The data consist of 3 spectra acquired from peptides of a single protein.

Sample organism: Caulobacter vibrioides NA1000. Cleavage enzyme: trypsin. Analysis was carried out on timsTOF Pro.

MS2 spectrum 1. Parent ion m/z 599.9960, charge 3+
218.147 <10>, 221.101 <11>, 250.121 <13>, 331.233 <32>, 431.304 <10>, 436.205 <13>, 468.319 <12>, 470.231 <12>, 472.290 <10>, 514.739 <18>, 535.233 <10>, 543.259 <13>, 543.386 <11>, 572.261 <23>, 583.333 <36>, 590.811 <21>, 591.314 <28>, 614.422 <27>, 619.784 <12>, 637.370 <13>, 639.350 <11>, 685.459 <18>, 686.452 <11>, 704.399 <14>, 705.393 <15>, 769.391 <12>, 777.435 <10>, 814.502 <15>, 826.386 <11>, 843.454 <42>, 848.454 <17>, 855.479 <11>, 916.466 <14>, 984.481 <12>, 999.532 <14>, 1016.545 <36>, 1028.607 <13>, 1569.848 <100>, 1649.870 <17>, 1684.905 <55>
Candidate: LNYLEHDVEAAIVLAK
Reliability: secure, 99%
Assigned peaks:
218.147 → y2
331.233 → y3
543.386 → y5
614.422 → y6
685.459 → y7
814.502 → y8
1028.607 → y10
583.333 → y11^2+
704.399 → y13^2+
1684.905 → y15
984.481 → b8
619.784 → b11-NH3^2+
543.259 → internal YLEH

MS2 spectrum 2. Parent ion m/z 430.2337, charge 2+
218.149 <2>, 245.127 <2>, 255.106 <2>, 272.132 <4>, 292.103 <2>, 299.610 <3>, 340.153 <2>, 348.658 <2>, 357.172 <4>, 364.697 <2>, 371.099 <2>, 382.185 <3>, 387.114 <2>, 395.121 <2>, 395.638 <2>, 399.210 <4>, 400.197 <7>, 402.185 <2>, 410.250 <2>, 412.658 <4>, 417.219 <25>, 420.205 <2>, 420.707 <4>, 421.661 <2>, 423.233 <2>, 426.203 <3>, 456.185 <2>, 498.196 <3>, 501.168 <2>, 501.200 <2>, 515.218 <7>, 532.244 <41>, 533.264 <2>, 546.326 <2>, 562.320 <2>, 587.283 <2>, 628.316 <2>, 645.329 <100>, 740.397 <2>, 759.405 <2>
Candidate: TLLDQNR
Reliability: probable, 95%
Assigned peaks:
417.219 → y3
532.244 → y4
645.329 → y5
272.132 → y2-NH3
399.210 → y3-H2O
400.197 → y3-NH3
515.218 → y4-NH3
628.316 → y5-NH3
740.397 → y6-H2O

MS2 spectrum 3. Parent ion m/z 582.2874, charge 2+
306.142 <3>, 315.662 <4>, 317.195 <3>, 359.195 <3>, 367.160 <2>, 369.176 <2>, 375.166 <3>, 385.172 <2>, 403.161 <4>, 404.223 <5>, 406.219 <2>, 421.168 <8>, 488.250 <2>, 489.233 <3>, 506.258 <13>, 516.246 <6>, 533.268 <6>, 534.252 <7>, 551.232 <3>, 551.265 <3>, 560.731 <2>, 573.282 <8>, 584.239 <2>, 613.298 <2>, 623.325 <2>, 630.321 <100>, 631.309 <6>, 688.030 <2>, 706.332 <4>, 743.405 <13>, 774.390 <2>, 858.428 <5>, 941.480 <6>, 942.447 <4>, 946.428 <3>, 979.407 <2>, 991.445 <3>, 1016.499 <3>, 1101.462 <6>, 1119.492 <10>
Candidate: FGTDLPESAAR
Reliability: secure, 99%
Assigned peaks:
317.195 → y3
404.223 → y4
533.268 → y5
630.321 → y6
315.662 → y6^2+
743.405 → y7
858.428 → y8
1016.499 → y10
306.142 → b3
421.168 → b4
534.252 → b5
631.309 → b6
941.480 → y9-H2O
942.447 → y9-NH3
403.161 → b4-H2O
516.246 → b5-H2O
613.298 → b6-H2O
506.258 → a5
573.282 → p-H2O^2+
385.172 → internal PESA

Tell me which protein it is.
Cobaltochelatase subunit CobS (CCNA_03115, A0A0H3CCB1).

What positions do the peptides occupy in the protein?
TLLDQNR (172-178), LNYLEHDVEAAIVLAK (224-239), FGTDLPESAAR (322-332).

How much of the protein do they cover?
34 of its 336 residues (10%).